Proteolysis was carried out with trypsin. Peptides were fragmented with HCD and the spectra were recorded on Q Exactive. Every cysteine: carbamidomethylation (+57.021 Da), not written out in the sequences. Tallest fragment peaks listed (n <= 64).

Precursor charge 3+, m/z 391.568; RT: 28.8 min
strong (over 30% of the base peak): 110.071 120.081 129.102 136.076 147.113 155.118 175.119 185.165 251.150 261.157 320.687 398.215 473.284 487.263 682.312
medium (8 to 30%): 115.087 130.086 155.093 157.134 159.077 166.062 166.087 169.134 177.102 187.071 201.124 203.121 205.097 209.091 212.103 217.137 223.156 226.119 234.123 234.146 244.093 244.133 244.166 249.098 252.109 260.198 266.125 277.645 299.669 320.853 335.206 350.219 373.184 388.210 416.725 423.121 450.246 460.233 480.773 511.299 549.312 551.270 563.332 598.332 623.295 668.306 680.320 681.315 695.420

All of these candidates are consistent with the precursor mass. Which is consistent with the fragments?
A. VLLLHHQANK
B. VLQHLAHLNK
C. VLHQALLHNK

Choice C, VLHQALLHNK.

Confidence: confident
Ion assignments:
- 110.071: imm. H
- 129.102: y1-H2O
- 130.086: y1-NH3
- 147.113: y1
- 185.165: a2
- 261.157: y2
- 320.853: y8(3+)
- 350.219: b3
- 398.215: y3
- 450.246: int LHQA
- 480.773: y8(2+)
- 511.299: y4
- 549.312: b5
- 695.420: y6